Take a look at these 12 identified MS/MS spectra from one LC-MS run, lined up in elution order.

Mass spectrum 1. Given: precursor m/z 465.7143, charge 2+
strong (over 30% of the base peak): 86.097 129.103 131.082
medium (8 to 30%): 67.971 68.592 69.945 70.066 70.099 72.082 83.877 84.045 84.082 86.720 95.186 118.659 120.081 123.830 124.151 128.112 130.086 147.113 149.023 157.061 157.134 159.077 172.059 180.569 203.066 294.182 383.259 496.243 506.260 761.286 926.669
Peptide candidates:
1) SAEFGYEK 90%
Annotation: 131.08 (a2) | 129.10 (y1-18) | 84.08 (Imm-K-17) | 147.11 (y1) | 159.08 (b2) | 496.24 (y4) | 84.05 (Imm-E-18) | 120.08 (Imm-F) | 130.09 (y1-17)

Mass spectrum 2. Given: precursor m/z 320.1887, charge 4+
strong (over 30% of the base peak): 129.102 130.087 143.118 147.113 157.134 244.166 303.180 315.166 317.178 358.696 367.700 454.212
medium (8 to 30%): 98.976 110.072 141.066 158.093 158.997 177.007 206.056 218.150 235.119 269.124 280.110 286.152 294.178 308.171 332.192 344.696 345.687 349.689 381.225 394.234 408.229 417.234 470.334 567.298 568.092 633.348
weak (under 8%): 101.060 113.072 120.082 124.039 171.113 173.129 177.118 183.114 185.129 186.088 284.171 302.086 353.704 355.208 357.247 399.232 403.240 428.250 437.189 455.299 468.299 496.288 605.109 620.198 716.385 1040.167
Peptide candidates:
1) ERIPHTVLNAK 99%
Annotation: 358.70 (b6-18^2) | 129.10 (y1-18) | 147.11 (y1) | 315.17 (y3-17) | 367.70 (b6^2) | 130.09 (y1-17) | 317.18 (b5^2) | 110.07 (Imm-H) | 218.15 (y2) | 408.23 (b7-18^2) | 332.19 (y3) | 269.12 (b2-17) | 417.23 (b7^2) | 158.09 (internal NA-28) | 633.35 (b5) | 235.12 (internal PH) | 381.23 (b3-18) | 308.17 (b5-18^2) | 286.15 (b2) | 496.29 (b4) | 716.39 (b6-18) | 399.23 (b3) | 186.09 (internal NA) | 428.25 (y4-17)

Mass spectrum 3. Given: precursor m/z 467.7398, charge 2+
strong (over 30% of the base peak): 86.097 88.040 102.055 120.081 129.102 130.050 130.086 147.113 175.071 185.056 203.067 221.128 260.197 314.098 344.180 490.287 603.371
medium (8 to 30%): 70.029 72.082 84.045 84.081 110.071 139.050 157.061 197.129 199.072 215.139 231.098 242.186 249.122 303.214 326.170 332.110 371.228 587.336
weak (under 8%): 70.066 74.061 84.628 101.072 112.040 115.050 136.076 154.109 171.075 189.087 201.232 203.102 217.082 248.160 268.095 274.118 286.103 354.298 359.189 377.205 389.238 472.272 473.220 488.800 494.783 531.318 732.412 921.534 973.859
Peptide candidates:
1) DSEITELK 99%
Annotation: 175.07 (a2) | 490.29 (y4) | 260.20 (y2) | 102.06 (Imm-E) | 603.37 (y5) | 147.11 (y1) | 86.10 (Imm-L/I) | 314.10 (b3-18) | 203.07 (b2) | 185.06 (b2-18) | 88.04 (a1) | 129.10 (y1-18) | 130.09 (y1-17) | 344.18 (internal EIT) | 84.05 (Imm-E-18) | 197.13 (internal IT-18) | 84.08 (Imm-K-17) | 326.17 (internal EIT-18) | 231.10 (internal TE) | 199.07 (internal SE-18) | 215.14 (internal IT) | 332.11 (b3) | 371.23 (y3-18) | 242.19 (y2-18) | 217.08 (internal SE) | 389.24 (y3) | 732.41 (y6) | 189.09 (internal SE-28) | 74.06 (Imm-T) | 203.10 (internal TE-28) | 472.27 (y4-18)

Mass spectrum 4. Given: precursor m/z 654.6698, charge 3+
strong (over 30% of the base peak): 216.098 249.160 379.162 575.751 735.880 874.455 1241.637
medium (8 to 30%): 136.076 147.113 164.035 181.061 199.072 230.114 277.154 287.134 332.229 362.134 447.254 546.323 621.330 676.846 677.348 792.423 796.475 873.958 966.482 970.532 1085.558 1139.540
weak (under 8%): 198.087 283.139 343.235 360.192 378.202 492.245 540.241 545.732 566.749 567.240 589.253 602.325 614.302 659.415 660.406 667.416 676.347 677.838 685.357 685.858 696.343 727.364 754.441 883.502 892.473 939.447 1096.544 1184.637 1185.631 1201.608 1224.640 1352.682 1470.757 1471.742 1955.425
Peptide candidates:
1) SQYLTQGVDSSHIVDGKK 99%
Annotation: 216.10 (b2) | 379.16 (b3) | 735.88 (y14^2) | 874.46 (y16^2 M+1) | 249.16 (internal YL-28) | 1241.64 (y12) | 332.23 (y3) | 873.96 (y16^2) | 1085.56 (y10) | 621.33 (y12^2) | 136.08 (Imm-Y) | 546.32 (y5) | 792.42 (y15^2) | 230.11 (internal TQ) | 677.35 (y13-17^2 M+1) | 277.15 (internal YL) | 970.53 (y9) | 676.85 (y13-17^2) | 447.25 (y4) | 199.07 (b2-17) | 287.13 (internal TQG) | 362.13 (b3-17) | 147.11 (y1) | 796.48 (y7) | 1470.76 (y14) | 1185.63 (y11 M+1) | 685.86 (y13^2 M+1) | 883.50 (y8) | 685.36 (y13^2) | 659.42 (y6) | 360.19 (internal YLT-18) | 492.25 (b4) | 1224.64 (y12-17) | 198.09 (b2-18) | 1352.68 (y13-17) | 1184.64 (y11) | 676.35 (y13-18^2) | 378.20 (internal YLT) | 727.36 (y14-17^2)
Further peaks fit a co-eluting peptide: VGFNHSPINPVK, 2+, precursor 654.86. Ions: 343.24 (y3) | 667.42 (y6) | 754.44 (y7) | 966.48 (b9)

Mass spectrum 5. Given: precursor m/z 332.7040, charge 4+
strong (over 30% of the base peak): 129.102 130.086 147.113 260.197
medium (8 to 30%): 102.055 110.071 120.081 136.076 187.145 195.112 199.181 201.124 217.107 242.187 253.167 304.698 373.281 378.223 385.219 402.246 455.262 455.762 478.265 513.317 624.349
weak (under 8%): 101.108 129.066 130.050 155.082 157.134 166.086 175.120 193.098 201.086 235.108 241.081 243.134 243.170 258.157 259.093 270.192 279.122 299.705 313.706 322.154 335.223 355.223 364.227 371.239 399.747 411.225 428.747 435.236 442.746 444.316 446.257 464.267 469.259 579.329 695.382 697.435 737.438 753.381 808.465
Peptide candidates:
1) LRDKLEEALLK 99%
Annotation: 147.11 (y1) | 129.10 (y1-18) | 260.20 (y2) | 130.09 (y1-17) | 385.22 (b3) | 373.28 (y3) | 102.06 (Imm-E) | 304.70 (b5-18^2) | 378.22 (b6^2) | 242.19 (y2-18) | 513.32 (b4) | 253.17 (b2-17) | 187.15 (y3^2) | 478.27 (b8^2) | 442.75 (b7^2) | 469.26 (b8-18^2) | 444.32 (y4) | 737.44 (b6-18) | 241.08 (internal EE-18) | 270.19 (b2) | 259.09 (internal EE) | 313.71 (b5^2) | 243.13 (internal LE) | 101.11 (Imm-K) | 243.17 (y2-17) | 201.09 (internal EA)

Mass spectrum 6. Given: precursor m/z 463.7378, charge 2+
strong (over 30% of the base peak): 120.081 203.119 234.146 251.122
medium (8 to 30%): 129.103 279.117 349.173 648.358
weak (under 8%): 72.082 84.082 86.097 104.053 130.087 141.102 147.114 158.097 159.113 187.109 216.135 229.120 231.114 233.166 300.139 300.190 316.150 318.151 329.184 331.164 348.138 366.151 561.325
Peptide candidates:
1) FMSVLDSK 99%
Annotation: 120.08 (Imm-F) | 251.12 (a2) | 234.15 (y2) | 648.36 (y6) | 349.17 (y3) | 129.10 (y1-18) | 279.12 (b2) | 159.11 (internal SV-28) | 86.10 (Imm-L/I) | 84.08 (Imm-K-17) | 187.11 (internal SV) | 216.14 (y2-18) | 147.11 (y1) | 130.09 (y1-17) | 561.33 (y5) | 104.05 (Imm-M) | 316.15 (internal LDS) | 348.14 (b3-18) | 331.16 (y3-18) | 300.14 (internal MSV-18) | 318.15 (internal MSV) | 300.19 (internal SVL) | 229.12 (internal LD) | 366.15 (b3) | 72.08 (Imm-V)

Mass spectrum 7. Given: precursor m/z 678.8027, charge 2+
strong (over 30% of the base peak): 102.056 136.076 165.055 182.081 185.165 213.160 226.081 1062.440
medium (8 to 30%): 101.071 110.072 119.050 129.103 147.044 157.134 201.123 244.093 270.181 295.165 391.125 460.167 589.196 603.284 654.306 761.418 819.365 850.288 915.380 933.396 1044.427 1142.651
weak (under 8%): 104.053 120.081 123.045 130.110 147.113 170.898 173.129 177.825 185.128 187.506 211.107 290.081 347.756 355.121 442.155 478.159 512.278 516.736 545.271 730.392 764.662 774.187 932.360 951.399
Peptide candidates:
1) IVTC[Carbamidomethyl]ESENEIY 99%
Annotation: 182.08 (y1) | 136.08 (Imm-Y) | 1062.44 (b9) | 185.17 (a2) | 102.06 (Imm-E) | 213.16 (b2) | 226.08 (internal EN-18) | 295.17 (y2) | 244.09 (internal EN) | 460.17 (internal ESEN) | 1044.43 (b9-18) | 603.28 (b5) | 933.40 (b8) | 201.12 (internal VT) | 391.13 (internal TC[Carbamidomethyl]E) | 915.38 (b8-18) | 478.16 (internal TC[Carbamidomethyl]ES) | 290.08 (internal C[Carbamidomethyl]E) | 173.13 (internal VT-28)

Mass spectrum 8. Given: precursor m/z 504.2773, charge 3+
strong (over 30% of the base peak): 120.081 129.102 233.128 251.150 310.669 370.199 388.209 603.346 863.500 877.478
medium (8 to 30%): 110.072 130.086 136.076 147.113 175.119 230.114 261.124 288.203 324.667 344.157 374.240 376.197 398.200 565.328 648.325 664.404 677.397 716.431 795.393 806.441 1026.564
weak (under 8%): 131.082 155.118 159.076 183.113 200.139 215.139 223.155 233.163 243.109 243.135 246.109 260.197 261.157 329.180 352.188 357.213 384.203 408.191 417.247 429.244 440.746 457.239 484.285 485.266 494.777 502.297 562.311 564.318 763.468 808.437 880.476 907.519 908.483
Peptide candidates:
1) HLHPYFITQNIK 99%
Annotation: 370.20 (b3-18) | 129.10 (y1-18) | 603.35 (y5) | 233.13 (internal PY-28) | 863.50 (y7) | 120.08 (Imm-F) | 388.21 (b3) | 251.15 (b2) | 110.07 (Imm-H) | 136.08 (Imm-Y) | 716.43 (y6) | 261.12 (internal PY) | 795.39 (b6) | 374.24 (y3) | 147.11 (y1) | 324.67 (b5^2) | 344.16 (internal TQN) | 130.09 (y1-17) | 398.20 (b6^2) | 230.11 (internal TQ) | 648.33 (b5) | 1026.56 (y8) | 457.24 (internal ITQN) | 502.30 (y4) | 408.19 (internal PYF) | 485.27 (b4) | 260.20 (y2) | 223.16 (a2) | 243.14 (b4^2) | 357.21 (y3-17) | 484.29 (y4-18) | 243.11 (internal QN) | 215.14 (internal IT) | 908.48 (b7) | 562.31 (y9^2) | 261.16 (internal FI)
Further peaks fit a co-eluting peptide: KAELFELR, 2+, precursor 503.29. Ions: 175.12 (y1) | 200.14 (b2) | 288.20 (y2) | 329.18 (b3) | 417.25 (y3) | 564.32 (y4) | 677.40 (y5) | 806.44 (y6) | 877.48 (y7)

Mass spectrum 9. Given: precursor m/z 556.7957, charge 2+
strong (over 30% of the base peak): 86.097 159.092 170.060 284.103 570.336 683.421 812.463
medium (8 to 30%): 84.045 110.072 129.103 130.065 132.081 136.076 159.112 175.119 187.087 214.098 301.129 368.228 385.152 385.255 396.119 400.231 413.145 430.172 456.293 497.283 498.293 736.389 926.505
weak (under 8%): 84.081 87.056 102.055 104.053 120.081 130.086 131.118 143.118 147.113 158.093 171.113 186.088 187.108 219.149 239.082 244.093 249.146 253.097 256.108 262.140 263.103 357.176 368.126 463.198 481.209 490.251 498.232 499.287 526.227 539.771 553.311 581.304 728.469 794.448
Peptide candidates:
1) WNEINAPLR 99%
Annotation: 159.09 (Imm-W) | 570.34 (y5) | 284.10 (b2-17) | 683.42 (y6) | 812.46 (y7) | 86.10 (Imm-L/I) | 385.26 (y3) | 456.29 (y4) | 301.13 (b2) | 413.15 (b3-17) | 175.12 (y1) | 430.17 (b3) | 368.23 (y3-17) | 926.51 (y8) | 84.05 (Imm-E-18) | 244.09 (internal NE) | 87.06 (Imm-N) | 102.06 (Imm-E) | 553.31 (y5-17) | 526.23 (b4-17) | 158.09 (y1-17) | 186.09 (internal NA) | 794.45 (y7-18) | 357.18 (internal NEI)

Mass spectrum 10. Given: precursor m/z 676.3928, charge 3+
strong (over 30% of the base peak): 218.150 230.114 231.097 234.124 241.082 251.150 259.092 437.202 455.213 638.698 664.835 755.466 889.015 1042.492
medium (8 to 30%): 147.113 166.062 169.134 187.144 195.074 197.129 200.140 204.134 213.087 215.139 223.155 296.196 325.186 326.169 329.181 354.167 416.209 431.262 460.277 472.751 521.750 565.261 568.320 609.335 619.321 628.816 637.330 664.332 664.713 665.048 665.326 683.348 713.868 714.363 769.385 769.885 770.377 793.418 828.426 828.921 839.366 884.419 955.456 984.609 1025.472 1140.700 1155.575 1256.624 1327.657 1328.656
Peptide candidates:
1) IHGDLTLHGVTKPVVLEAK 99%
Annotation: 251.15 (b2) | 889.02 (y17^2) | 638.70 (y18^3) | 755.47 (y7) | 218.15 (y2) | 637.33 (b6) | 1140.70 (y11) | 329.18 (y3-18) | 984.61 (y9) | 223.16 (a2) | 472.75 (b9^2) | 200.14 (y2-18) | 619.32 (b6-18) | 609.34 (a6) | 147.11 (y1) | 460.28 (y4) | 296.20 (internal PVV)
Further peaks fit a co-eluting peptide: EEITQVATISANSDHNIGK, 3+, precursor 676.34. Ions: 204.13 (y2) | 259.09 (b2) | 431.26 (y4) | 568.32 (y5) | 683.35 (y6) | 770.38 (y7) | 884.42 (y8) | 955.46 (y9) | 1042.49 (y10) | 1155.58 (y11) | 1256.62 (y12) | 1327.66 (y13)

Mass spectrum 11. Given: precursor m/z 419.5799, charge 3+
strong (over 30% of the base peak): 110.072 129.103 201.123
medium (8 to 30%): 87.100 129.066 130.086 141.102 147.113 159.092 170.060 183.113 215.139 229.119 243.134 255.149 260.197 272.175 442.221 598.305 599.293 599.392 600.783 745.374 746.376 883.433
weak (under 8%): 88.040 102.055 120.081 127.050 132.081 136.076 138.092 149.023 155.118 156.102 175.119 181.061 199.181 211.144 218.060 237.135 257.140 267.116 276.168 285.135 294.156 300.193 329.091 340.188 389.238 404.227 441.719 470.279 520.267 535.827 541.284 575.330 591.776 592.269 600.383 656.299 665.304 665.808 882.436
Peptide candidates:
1) WIETKPLEIK 90%
Annotation: 129.10 (y1-18) | 159.09 (Imm-W) | 147.11 (y1) | 272.18 (a2) | 130.09 (y1-17) | 260.20 (y2) | 102.06 (Imm-E) | 470.28 (y8-18^2) | 535.83 (y9^2) | 300.19 (y5^2) | 389.24 (y3)

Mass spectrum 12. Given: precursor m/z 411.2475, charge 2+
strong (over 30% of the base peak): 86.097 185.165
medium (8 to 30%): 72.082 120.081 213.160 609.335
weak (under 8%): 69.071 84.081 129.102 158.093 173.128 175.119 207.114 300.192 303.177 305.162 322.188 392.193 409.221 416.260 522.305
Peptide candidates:
1) IVSLSFR 99%
Annotation: 86.10 (Imm-L/I) | 185.17 (a2) | 72.08 (Imm-V) | 213.16 (b2) | 609.34 (y5) | 120.08 (Imm-F) | 175.12 (y1) | 409.22 (y3) | 158.09 (y1-17) | 392.19 (y3-17) | 522.31 (y4) | 305.16 (y2-17) | 322.19 (y2) | 300.19 (b3)

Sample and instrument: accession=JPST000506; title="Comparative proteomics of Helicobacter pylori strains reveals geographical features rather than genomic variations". Recorded for this sample: organism: Helicobacter pylori. Proteins were proteolysed with trypsin.